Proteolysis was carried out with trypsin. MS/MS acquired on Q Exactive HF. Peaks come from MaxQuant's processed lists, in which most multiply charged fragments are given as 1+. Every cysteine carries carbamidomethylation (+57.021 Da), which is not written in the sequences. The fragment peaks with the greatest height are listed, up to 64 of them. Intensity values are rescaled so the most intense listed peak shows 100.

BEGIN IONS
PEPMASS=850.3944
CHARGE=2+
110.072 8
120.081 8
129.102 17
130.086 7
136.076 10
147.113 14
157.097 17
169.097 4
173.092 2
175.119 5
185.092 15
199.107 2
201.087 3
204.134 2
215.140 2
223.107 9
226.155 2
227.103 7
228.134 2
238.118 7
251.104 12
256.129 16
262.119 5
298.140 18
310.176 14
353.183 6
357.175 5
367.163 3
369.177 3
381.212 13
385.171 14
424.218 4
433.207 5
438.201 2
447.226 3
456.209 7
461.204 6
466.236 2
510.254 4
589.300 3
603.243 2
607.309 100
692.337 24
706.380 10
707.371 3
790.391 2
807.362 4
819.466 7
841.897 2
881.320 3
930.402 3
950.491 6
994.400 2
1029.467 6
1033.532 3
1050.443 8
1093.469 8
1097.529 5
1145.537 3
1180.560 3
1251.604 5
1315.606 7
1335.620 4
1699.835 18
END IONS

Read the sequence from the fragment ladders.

Converting the precursor at m/z 850.3944 (2+) to neutral mass gives 1698.774 Da.

y series, C-terminal residue first, counted from water plus a proton (19.018):
y1 147.113: +128.095 = K
y2 310.176: +163.063 = Y
y3 381.212: +71.036 = A
y4 510.254: +129.042 = E
y5 607.309: +97.055 = P
y6 706.380: +99.071 = V
y7 819.466: +113.086 = L/I
y9 1097.529: +278.063 = a gap that may be M + M(+15.99) (this step gives no order)
y11 1315.606: +218.077 = a gap that may be A + M(+15.99), or M + S (this step gives no order)
Final y -> MH+: 384.18 = a gap of unknown composition

Stepping through the b ions from the N-terminus, beginning from a proton (1.007):
b2 185.092: +184.085 = a gap that may be P + S (this step gives no order)
b3 256.129: +71.037 = A
b4 385.171: +129.042 = E
b5 456.209: +71.038 = A
b6 603.243: +147.034 = M(+15.99)
b8 881.320: +278.077 = a gap that may be D + Y, or M + M(+15.99) (this step gives no order)
b9 994.400: +113.080 = L/I
b10 1093.469: +99.069 = V

Reading, N- to C-terminus: [184.085 Da]AEAM[Oxidation][278.077 Da]LVPEAYK (unresolved stretches are given as masses). Any L could be I.

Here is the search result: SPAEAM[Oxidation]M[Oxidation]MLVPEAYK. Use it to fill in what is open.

184.085 Da is SP, whose residues add up to 184.085.
278.077 Da is M[Oxidation]M, whose residues add up to 278.076.
The whole peptide comes to 1698.767 Da, against 1698.774 measured.

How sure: 0.90
Close rivals: SPAEAM[Oxidation]MM[Oxidation]LVPEAYK (confidence 0.10)
Fragment ions for the leading candidate:
129.102	y1-H2O
130.086	y1-NH3
136.076	imm Y
147.113	y1
157.097	a2
169.097	int(PA)
173.092	int(AE-CO)
185.092	b2
199.107	int(PE-CO)
201.087	int(AE)
227.103	int(PE)
228.134	a3
238.118	b3-H2O
256.129	b3
298.140	int(PAE)
310.176	y2
357.175	a4
367.163	b4-H2O
369.177	int(PAEA)
381.212	y3
385.171	b4
438.201	b5-H2O
456.209	b5
461.204	int(PEAY)
510.254	y4
589.300	y5-H2O
603.243	b6
607.309	y5
706.380	y6
819.466	y7
881.320	b8
930.402	b9-CH4SO
994.400	b9
1029.467	b10-CH4SO
1033.532	y9-CH4SO
1093.469	b10
1097.529	y9
1251.604	y11-CH4SO
1315.606	y11